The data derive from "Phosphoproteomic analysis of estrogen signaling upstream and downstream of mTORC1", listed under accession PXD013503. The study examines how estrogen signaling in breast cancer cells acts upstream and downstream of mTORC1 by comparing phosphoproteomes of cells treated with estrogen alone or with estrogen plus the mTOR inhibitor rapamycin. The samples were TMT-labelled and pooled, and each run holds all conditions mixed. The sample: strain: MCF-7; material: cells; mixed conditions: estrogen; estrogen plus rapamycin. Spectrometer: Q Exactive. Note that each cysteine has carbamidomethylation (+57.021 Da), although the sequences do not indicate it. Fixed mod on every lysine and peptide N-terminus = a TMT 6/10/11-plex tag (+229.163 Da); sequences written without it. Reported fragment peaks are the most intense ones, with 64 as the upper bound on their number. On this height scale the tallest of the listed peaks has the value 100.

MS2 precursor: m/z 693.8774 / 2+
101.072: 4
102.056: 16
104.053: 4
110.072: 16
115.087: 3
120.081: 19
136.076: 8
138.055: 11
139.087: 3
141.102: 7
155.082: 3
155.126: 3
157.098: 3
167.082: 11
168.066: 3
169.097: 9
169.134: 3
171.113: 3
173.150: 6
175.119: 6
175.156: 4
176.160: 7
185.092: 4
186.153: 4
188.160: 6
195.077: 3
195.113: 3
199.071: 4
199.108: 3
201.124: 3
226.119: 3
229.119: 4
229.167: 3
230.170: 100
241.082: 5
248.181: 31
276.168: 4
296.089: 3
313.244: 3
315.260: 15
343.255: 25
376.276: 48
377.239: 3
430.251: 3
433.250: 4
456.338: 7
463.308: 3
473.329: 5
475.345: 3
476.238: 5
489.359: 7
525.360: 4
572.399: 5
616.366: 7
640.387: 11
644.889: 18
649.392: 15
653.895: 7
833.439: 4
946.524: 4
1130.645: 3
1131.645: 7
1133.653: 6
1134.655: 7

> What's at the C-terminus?
Lysine, K.

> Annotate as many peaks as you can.
376.276 = y1 +K, 489.359 = y2 +L, 649.392 = y3 +C, 343.255 = b1 +L, 456.338 = b2 +L, 833.439 = y5-H3PO4, 946.524 = y6-H3PO4, 525.360 = b3-H3PO4, 640.387 = b4-H3PO4, 315.260 = a1, 644.889 = p-H3PO4++, 230.170 = cleaved tag

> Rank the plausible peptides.
LLS(+79.97)DCLK
Est. probability: 98%

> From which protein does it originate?
Serine/threonine-protein kinase A-Raf (ARAF, P10398), residues 545 to 551.

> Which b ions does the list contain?
b1 and b2.

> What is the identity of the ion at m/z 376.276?
It is y1 at m/z 376.276: the last residue (K), charge 1+.